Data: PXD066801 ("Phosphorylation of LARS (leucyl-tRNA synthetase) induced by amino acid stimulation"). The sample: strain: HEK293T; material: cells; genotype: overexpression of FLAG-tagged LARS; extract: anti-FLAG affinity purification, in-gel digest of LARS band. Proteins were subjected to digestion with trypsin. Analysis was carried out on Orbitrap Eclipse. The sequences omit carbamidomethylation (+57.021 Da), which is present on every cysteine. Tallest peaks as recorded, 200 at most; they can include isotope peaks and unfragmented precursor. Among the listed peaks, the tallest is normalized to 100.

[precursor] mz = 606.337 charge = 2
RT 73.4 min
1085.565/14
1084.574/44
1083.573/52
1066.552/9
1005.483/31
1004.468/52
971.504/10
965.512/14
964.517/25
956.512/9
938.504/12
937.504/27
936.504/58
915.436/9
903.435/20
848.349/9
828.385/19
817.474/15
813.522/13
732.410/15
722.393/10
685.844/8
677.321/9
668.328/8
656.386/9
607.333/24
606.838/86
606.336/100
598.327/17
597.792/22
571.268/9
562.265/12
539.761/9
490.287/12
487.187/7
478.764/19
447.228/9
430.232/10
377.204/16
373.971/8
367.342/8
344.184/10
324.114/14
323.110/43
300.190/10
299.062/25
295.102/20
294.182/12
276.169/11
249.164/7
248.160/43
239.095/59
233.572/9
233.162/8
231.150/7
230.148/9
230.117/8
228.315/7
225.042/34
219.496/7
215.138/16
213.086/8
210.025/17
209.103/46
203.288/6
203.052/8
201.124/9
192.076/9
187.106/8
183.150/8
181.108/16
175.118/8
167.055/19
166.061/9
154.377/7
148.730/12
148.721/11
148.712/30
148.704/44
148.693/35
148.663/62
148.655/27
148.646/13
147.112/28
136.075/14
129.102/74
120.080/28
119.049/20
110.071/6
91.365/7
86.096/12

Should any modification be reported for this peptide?
Negative.

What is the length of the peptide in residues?
Residue count: 10.

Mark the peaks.
y1+ +K 147.112; y2+ +T 248.160; y3+ +E 377.204; y4+ +I 490.287; y6+ +EI 732.410; y8+ +GF 936.504; y9+ +F 1083.573; b2+ +KF 276.169; b6+ 722.393; b8+ +IE 964.517; y1-H2O+ 129.102; y2-H2O+ 230.148; y9-NH3+ 1066.552; b7-H2O+ 817.474; precursor++ 606.336; internal-IET 344.184; Imm-L/I 86.096; Imm-F 120.080; y2+ M+1 249.164; precursor++ M+1 606.838; y8+ M+1 937.504; y8+ M+2 938.504; b8+ M+1 965.512; y9+ M+1 1084.574

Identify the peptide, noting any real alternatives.
KFGFEIIETK
Confidence: 0.99

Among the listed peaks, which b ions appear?
b2, b6 and b8.

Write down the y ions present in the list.
y1, y2, y3, y4, y6, y8 and y9.

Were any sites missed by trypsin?
Missed cleavages: 1; C-terminal to K1.